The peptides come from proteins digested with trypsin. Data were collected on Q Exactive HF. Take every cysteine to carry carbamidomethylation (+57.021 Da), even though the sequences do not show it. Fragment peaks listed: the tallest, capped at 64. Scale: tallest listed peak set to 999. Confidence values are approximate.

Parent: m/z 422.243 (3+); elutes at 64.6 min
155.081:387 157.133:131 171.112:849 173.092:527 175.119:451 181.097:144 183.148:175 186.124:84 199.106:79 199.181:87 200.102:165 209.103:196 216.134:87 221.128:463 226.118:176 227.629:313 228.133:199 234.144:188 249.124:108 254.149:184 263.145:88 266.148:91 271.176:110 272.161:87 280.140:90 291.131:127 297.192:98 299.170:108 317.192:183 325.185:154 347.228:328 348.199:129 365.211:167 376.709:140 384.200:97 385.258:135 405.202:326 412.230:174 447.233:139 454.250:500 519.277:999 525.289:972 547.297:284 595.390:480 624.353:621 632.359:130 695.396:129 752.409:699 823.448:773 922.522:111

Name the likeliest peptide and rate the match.
1. VATAVAGAVAHAAR (99%)

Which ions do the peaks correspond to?
175.119 [y1], 317.192 [y3], 454.250 [y4], 227.629 [y4(2+)], 525.289 [y5], 263.145 [y5(2+)], 624.353 [y6], 695.396 [y7], 348.199 [y7(2+)], 752.409 [y8], 376.709 [y8(2+)], 823.448 [y9], 412.230 [y9(2+)], 922.522 [y10], 171.112 [b2], 272.161 [b3], 254.149 [b3-H2O], 325.185 [b4-H2O], 155.081 [int AT-H2O], 173.092 [int AT], 200.102 [int AGA], 209.103 [int AH], 228.133 [int VAG], 280.140 [int AHA], 299.170 [int AVAG]

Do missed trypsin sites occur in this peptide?
It has none.

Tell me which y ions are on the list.
y1, y3, y4, y5, y6, y7, y8, y9 and y10.

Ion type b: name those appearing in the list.
b2 and b3.

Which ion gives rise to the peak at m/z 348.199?
The peak at m/z 348.199 is assigned to y7(2+), which represents the last 7 residues (AVAHAAR), charge 2+.